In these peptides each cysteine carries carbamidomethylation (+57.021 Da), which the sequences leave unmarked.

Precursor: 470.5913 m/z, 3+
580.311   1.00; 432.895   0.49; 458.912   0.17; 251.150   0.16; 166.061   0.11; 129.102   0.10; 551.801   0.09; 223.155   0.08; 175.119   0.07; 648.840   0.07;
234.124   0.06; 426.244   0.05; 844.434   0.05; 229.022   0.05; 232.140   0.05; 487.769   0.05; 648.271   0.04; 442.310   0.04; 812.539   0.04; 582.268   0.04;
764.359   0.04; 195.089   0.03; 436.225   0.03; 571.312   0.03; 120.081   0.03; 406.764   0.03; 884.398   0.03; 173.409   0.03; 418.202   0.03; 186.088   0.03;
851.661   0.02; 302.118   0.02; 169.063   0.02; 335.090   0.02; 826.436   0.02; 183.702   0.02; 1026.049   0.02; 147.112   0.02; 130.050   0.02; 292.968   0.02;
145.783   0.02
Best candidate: LHGQLSSLRGEGR
Posterior probability: 99%
Mods: none
Chemical formula: C58H100N22O19
Monoisotopic mass: 1408.7535 Da
Explained intensity: 65%
Cleavages seen: 7 of 12
Protein: Arf-GAP with GTPase, ANK repeat and PH domain-containing protein 2 (AGAP2, Q99490)
Location: 493-505
Protein's organism: Homo sapiens
Measured neutral mass: 1408.752 Da
Fragment ions:
175.119,y1
232.140,y2
418.202,y4
487.769,y9^2
551.801,y10^2
580.311,y11^2
648.840,y12^2
432.895,y12^3
251.150,b2
436.225,b4
571.312,y11-18^2
223.155,a2
186.088,int GQ
195.089,int HG

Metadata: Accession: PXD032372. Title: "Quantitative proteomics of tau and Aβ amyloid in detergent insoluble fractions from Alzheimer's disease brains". Species: Homo sapiens. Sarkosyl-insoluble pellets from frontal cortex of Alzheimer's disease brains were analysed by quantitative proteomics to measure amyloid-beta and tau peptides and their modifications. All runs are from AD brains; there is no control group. Conditions of this sample: material: frontal cortex; clinical group: Alzheimer's disease. Proteins were cut into peptides with trypsin. Recorded with HCD fragmentation (instrument: Orbitrap Eclipse).